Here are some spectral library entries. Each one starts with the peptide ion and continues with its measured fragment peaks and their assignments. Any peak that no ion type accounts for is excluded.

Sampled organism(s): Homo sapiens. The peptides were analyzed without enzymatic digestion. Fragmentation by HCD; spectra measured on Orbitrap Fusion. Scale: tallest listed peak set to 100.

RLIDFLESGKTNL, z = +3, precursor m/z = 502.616
102.055 11 immonium E
120.081 25 immonium F
132.102 10 y1
186.124 10 GK internal
215.139 2 LE-28 internal
228.134 3 y2-18
229.119 3 y2-17
243.134 3 LE internal
246.145 3 y2
273.156 3 SGK internal
310.175 3 y6(2+)
355.282 3 a3
365.691 3 y7-18(2+)
374.204 4 SGKT internal
374.696 4 y7(2+)
376.187 2 IDF internal
379.732 9 b6(2+)
383.277 5 b3
431.238 2 y8(2+)
444.254 7 b7(2+)
481.278 7 b4-17
487.770 3 b8(2+)
496.613 11 precursor-18(3+)
498.304 83 b4
532.310 18 y5
602.317 4 y6-17
617.378 6 a5
619.342 43 y6
645.372 100 b5
687.873 12 b12(2+)
730.374 14 y7-18
730.461 10 a6
748.383 35 y7
758.456 41 b6
887.505 11 b7
Assignment confidence: confident

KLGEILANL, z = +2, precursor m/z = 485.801
84.081 33 immonium K-17
86.096 100 immonium L/I
87.055 14 immonium N
132.102 31 y1
143.118 4 LG-28 internal
157.134 2 LA-28 internal
169.061 2 GE-18 internal
171.113 4 LG internal
185.129 3 LA internal
186.088 10 AN internal
187.072 4 GE internal
199.181 2 IL-28 internal
214.192 3 a2
227.176 3 IL internal
228.135 3 y2-18
229.119 11 y2-17
242.187 4 b2
246.145 22 y2
299.172 3 y3-18
300.156 21 y3-17
317.182 8 y3
363.232 4 b7(2+)
400.257 3 a4
410.241 4 b4-18
413.240 10 y4-17
420.254 8 b8(2+)
428.251 10 b4
430.267 5 y4
476.796 6 precursor-18(2+)
477.289 15 precursor-17(2+)
513.340 11 a5
523.325 4 b5-18
526.324 3 y5-17
541.336 35 b5
543.351 2 y5
626.424 7 a6
636.408 2 b6-18
654.419 39 b6
697.462 3 a7
725.456 36 b7
822.473 5 b8-17
839.499 33 b8
Assignment confidence: confident

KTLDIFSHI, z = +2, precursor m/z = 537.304
84.081 66 immonium K-17
86.097 100 immonium L/I
110.072 42 immonium H
120.081 28 immonium F
132.103 22 y1
251.152 4 y2-18
269.163 12 y2
330.168 5 TLD internal
356.196 6 y3
458.264 6 b4
503.266 6 y4
528.303 5 precursor-18(2+)
528.796 5 precursor-17(2+)
731.378 7 y6
844.459 8 y7
945.510 11 y8
Assignment confidence: confident

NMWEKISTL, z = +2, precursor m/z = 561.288
84.044 6 immonium E-18
84.081 35 immonium K-17
86.096 41 immonium L/I
87.055 7 a1
104.053 16 immonium M
132.102 23 y1
159.092 34 immonium W
189.087 7 ST internal
215.139 5 y2-18
218.096 58 a2
229.064 7 b2-17
233.150 21 y2
240.134 15 EK-18 internal
246.091 41 b2
258.145 5 EK internal
316.129 9 WE internal
320.182 5 y3
371.229 9 EKI internal
432.170 20 b3
438.745 5 y7(2+)
444.224 7 WEK internal
495.741 4 b8(2+)
504.266 6 y8(2+)
552.283 11 precursor-18(2+)
552.777 13 precursor-17(2+)
557.309 18 WEKI internal
672.392 5 y6-18
690.403 41 y6
802.391 9 b6
876.481 100 y7
889.422 10 b7
990.469 6 b8
Assignment confidence: confident